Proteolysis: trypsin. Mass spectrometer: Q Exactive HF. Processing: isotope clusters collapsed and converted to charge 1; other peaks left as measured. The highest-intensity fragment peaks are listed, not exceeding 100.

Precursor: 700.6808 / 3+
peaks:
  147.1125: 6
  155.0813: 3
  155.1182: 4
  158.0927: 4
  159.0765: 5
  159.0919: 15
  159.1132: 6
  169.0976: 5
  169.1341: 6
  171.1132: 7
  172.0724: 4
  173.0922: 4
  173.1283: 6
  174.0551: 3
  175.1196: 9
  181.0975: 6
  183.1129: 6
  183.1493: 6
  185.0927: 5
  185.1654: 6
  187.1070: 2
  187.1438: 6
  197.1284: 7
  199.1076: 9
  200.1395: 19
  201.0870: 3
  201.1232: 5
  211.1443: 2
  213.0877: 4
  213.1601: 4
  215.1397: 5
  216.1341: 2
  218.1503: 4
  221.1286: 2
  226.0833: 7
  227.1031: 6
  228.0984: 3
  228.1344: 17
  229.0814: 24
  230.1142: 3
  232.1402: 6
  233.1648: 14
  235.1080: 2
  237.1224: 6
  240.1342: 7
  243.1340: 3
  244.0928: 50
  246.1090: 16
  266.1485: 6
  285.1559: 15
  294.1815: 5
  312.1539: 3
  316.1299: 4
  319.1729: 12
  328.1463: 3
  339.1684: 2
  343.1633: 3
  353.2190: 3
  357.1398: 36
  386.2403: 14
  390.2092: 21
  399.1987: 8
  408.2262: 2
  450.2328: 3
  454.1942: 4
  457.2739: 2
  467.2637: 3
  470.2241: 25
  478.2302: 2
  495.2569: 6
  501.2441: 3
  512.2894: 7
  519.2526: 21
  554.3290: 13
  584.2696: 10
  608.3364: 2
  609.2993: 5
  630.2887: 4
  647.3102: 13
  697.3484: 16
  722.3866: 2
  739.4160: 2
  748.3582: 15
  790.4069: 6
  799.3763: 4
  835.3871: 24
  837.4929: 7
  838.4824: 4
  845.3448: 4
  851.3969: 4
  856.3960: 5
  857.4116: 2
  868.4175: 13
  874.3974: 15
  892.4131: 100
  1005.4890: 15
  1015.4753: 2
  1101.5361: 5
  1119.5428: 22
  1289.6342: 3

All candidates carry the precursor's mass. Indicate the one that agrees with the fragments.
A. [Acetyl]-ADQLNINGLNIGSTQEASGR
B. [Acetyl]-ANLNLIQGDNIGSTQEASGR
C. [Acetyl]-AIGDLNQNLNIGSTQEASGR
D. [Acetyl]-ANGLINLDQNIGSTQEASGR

Candidate A.

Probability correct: 0.99
Fragment matches: {"158.09": "y1-NH3", "159.08": "internal AS", "171.11": "internal GL", "172.07": "internal NG", "175.12": "y1", "200.14": "internal LN-CO", "201.09": "a2", "228.10": "internal GST-H2O", "228.13": "internal LN", "229.08": "b2", "230.11": "internal TQ", "232.14": "y2", "244.09": "internal DQ", "246.11": "internal GST", "285.16": "internal ING", "319.17": "y3", "357.14": "b3", "390.21": "y4", "399.20": "internal NING", "470.22": "b4", "501.24": "y5-H2O", "519.25": "y5", "584.27": "b5", "630.29": "y6-NH3", "647.31": "y6", "697.35": "b6", "748.36": "y7", "835.39": "y8", "851.40": "b8-NH3", "868.42": "b8", "874.40": "y9-H2O", "892.41": "y9", "1005.49": "y10", "1101.54": "y11-H2O", "1119.54": "y11", "1289.63": "y13"}